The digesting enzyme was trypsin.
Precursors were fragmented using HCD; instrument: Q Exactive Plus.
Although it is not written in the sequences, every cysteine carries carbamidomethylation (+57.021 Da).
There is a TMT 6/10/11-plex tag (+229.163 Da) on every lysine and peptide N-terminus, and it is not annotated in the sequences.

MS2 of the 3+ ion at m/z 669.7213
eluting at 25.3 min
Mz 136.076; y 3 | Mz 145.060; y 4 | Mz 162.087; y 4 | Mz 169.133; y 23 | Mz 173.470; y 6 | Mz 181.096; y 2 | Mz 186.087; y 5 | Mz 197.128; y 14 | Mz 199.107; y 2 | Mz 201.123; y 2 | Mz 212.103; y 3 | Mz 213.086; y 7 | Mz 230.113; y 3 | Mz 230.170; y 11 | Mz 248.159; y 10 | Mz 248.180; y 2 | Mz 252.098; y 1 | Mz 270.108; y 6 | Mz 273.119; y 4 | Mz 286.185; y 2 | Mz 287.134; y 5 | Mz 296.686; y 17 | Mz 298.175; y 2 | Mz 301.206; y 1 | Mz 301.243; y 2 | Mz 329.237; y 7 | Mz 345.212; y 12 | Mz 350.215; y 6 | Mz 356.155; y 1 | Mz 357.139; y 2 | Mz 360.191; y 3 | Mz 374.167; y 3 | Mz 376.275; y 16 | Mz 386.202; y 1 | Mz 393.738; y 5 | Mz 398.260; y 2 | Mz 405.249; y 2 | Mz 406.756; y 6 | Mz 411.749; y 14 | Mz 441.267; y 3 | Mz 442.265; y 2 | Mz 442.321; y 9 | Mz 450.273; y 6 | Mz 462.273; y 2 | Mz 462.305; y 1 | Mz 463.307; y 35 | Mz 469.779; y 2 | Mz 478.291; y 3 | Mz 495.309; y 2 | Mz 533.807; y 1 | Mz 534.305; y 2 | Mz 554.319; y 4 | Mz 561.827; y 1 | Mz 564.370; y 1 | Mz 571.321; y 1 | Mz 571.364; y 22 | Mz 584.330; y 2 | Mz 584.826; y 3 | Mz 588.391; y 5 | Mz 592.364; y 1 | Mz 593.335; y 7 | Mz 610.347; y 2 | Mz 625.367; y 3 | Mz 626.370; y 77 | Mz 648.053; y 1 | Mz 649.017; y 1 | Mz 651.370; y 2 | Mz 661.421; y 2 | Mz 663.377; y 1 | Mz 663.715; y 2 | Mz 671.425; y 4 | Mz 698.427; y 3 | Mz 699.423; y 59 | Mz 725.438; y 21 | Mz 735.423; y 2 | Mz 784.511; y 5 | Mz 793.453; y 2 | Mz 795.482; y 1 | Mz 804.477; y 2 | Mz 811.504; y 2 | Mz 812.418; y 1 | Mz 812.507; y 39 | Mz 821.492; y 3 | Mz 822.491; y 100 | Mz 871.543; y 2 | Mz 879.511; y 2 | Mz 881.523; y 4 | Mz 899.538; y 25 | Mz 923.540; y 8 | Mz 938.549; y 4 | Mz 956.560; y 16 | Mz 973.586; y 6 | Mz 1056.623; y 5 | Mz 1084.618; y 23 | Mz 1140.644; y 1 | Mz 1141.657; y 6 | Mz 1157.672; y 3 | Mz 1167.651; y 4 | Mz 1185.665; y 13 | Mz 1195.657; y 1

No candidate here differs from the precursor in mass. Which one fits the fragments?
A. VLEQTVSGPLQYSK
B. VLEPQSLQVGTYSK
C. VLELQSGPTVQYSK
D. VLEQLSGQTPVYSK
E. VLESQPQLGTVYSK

Chosen: D (VLEQLSGQTPVYSK). Matched b and y ions per candidate: 9 for A, 7 for B, 10 for C, 18 for D and 8 for E.

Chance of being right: 99%
Fragment assignments:
  136.076 imm(Y)
  145.060 internal SG
  169.133 internal PV-CO
  181.096 internal TP-H2O
  186.087 internal GQ
  197.128 internal PV
  199.107 internal TP
  201.123 internal LS
  212.103 internal QT-H2O
  230.113 internal QT
  230.170 whole tag
  273.119 internal SGQ
  287.134 internal GQT
  298.175 internal TPV
  301.243 a1
  329.237 b1
  360.191 internal PVY
  374.167 internal SGQT
  376.275 y1
  386.202 internal QLSG
  411.749 y5^2
  442.321 b2
  462.273 y6^2
  463.307 y2
  571.364 b3
  626.370 y3
  663.715 parent-H2O^3
  671.425 a4
  699.423 b4
  725.438 y4
  784.511 a5
  795.482 b5-NH3
  804.477 y5-H2O
  812.507 b5
  822.491 y5
  871.543 a6
  881.523 b6-H2O
  899.538 b6
  923.540 y6
  938.549 b7-H2O
  956.560 b7
  1056.623 a8
  1084.618 b8
  1157.672 a9
  1167.651 b9-H2O
  1185.665 b9
  1195.657 y9